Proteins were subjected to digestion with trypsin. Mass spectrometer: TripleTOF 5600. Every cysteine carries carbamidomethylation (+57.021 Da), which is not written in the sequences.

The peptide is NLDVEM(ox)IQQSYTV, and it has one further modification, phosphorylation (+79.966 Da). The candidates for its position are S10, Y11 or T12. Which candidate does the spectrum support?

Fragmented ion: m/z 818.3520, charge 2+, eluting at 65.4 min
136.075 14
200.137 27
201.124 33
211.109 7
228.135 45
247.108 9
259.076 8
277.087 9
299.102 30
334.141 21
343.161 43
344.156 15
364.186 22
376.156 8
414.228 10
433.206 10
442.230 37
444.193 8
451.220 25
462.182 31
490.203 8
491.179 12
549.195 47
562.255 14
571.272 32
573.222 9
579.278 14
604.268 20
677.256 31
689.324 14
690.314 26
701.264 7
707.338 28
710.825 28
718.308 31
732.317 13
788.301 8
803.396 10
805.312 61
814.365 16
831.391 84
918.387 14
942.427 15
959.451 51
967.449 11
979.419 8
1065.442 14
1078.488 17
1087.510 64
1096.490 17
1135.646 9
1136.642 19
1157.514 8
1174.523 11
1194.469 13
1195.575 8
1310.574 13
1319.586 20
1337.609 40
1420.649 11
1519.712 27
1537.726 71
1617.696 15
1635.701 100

It sits on T12: NLDVEM(ox)IQQSYT(ph)V. Agreement with y2+ at 299.102 and b11+ at 1337.609 is found for T12 but not for Y11. The signal assigned to y2+ at 299.102 and b11+ at 1337.609 is compatible with T12 and not with S10.

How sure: 0.99
Annotated peaks:
| m/z | ion |
|---|---|
| 136.075 | imm Y |
| 200.137 | a2+ |
| 201.124 | y2-H3PO4+ |
| 211.109 | b2-NH3+ |
| 228.135 | b2+ |
| 259.076 | int(EM(ox)-H2O) |
| 277.087 | int(EM(ox)) |
| 299.102 | y2+ |
| 343.161 | b3+ |
| 344.156 | int(QQS) |
| 364.186 | y3-H3PO4+ |
| 376.156 | int(VEM(ox)) |
| 442.230 | b4+ |
| 451.220 | y4-H3PO4+ |
| 491.179 | int(DVEM(ox)) |
| 549.195 | y4+ |
| 571.272 | b5+ |
| 579.278 | y5-H3PO4+ |
| 677.256 | y5+ |
| 690.314 | a6+ |
| 707.338 | y6-H3PO4+ |
| 718.308 | b6+ |
| 803.396 | a7+ |
| 805.312 | y6+ |
| 814.365 | b7-NH3+ |
| 831.391 | b7+ |
| 942.427 | b8-NH3+ |
| 959.451 | b8+ |
| 967.449 | y8-H3PO4+ |
| 1065.442 | y8+ |
| 1087.510 | b9+ |
| 1096.490 | y9-H3PO4+ |
| 1157.514 | b10-NH3+ |
| 1194.469 | y9+ |
| 1195.575 | y10-H3PO4+ |
| 1319.586 | b11-H2O+ |
| 1337.609 | b11+ |
| 1420.649 | b12-H3PO4+ |
| 1635.701 | precursor+ |